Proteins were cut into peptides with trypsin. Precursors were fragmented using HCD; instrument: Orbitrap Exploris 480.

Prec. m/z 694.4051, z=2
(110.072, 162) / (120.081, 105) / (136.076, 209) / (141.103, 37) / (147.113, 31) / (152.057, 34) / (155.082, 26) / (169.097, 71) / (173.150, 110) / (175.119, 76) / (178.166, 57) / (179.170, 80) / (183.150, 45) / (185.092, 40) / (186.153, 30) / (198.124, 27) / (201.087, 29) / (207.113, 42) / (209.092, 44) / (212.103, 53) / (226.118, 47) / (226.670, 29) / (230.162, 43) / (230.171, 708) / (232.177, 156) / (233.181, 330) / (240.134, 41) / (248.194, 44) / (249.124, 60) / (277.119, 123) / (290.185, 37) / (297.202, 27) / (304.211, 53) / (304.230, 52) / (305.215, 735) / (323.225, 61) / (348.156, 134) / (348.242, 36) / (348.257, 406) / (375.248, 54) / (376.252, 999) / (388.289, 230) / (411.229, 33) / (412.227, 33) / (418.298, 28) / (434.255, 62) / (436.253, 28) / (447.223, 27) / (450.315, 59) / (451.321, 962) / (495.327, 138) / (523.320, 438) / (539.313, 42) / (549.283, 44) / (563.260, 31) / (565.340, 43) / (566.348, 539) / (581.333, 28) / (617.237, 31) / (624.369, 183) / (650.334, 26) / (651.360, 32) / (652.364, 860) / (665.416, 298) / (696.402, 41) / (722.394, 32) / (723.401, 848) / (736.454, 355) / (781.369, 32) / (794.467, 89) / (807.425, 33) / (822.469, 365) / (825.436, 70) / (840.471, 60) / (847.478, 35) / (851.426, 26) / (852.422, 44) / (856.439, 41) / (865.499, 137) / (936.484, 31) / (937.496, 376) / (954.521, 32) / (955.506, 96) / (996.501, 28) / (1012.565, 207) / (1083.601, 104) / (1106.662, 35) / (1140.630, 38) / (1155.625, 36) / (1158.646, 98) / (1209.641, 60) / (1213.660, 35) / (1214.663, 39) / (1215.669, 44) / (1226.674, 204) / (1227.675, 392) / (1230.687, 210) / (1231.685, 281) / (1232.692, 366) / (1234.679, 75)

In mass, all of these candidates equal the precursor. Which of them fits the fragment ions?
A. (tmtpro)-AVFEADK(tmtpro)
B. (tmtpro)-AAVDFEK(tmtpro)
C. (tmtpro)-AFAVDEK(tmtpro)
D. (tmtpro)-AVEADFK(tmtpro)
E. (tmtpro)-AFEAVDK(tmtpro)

(tmtpro)-AFEAVDK(tmtpro), choice E. Count the b and y ions that match: 6 for A, 4 for B, 7 for C, 4 for D and 12 for E.

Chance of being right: 99%
Interpreted peaks: 120.081 immonium F; 201.087 internal EA; 249.124 internal FE-CO; 277.119 internal FE; 305.215 intact tag; 348.156 internal FEA; 348.257 a1; 376.252 b1; 447.223 internal FEAV; 451.321 y1; 495.327 a2; 523.320 b2; 566.348 y2; 624.369 a3; 652.364 b3; 665.416 y3; 723.401 b4; 736.454 y4; 822.469 b5; 847.478 y5-H2O; 865.499 y5; 937.496 b6; 1012.565 y6